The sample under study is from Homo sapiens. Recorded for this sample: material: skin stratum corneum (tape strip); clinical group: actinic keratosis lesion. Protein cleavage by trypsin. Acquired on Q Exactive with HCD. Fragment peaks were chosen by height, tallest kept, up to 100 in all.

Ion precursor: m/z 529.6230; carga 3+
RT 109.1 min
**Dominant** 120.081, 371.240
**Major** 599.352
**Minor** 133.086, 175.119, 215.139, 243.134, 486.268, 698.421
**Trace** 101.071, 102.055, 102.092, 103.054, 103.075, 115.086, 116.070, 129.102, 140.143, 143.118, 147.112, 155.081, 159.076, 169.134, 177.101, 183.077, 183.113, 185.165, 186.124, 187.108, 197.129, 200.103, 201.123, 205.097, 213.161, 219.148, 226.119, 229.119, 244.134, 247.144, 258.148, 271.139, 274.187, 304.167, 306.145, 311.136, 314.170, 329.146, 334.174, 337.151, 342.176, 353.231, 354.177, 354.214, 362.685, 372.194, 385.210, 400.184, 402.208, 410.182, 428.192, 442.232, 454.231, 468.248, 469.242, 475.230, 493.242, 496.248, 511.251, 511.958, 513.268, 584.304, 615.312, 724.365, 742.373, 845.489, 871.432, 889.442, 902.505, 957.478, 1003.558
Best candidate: LEAQAATGFVIDPVR
Posterior probability: 99%
Calculated mass: 1585.8464 Da; Cleavages seen: 13 of 14; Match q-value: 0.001; Protein: Epiplakin (EPPK1, P58107); Observed mass: 1585.847 Da; Termini: one end was not made by the enzyme; Stretches of unproven order: L1-E2
Matched peaks:
  101.071 immonium Q
  102.055 immonium E
  120.081 immonium F
  159.076 internal TG
  169.134 internal PV-CO
  175.119 y1
  177.101 internal GF-CO
  185.165 internal VI-CO
  186.124 y3++
  197.129 internal PV
  200.103 internal AQ
  201.123 internal ID-CO
  205.097 internal GF
  213.161 internal VI
  215.139 a2
  219.148 internal FV-CO
  229.119 internal ID
  243.134 b2
  247.144 internal FV
  271.139 internal AQA
  274.187 y2
  304.167 internal GFV
  306.145 internal TGF
  311.136 internal EAQ-H2O
  314.170 b3
  329.146 internal EAQ
  342.176 internal AQAA
  353.231 y3-H2O
  354.214 y3-NH3
  371.240 y3
  400.184 internal EAQA
  442.232 b4
  469.242 y4-NH3
  486.268 y4
  513.268 b5
  584.304 b6
  599.352 y5
  698.421 y6
  724.365 b8-H2O
  742.373 b8
  845.489 y7
  871.432 b9-H2O
  889.442 b9
  902.505 y8
  1003.558 y9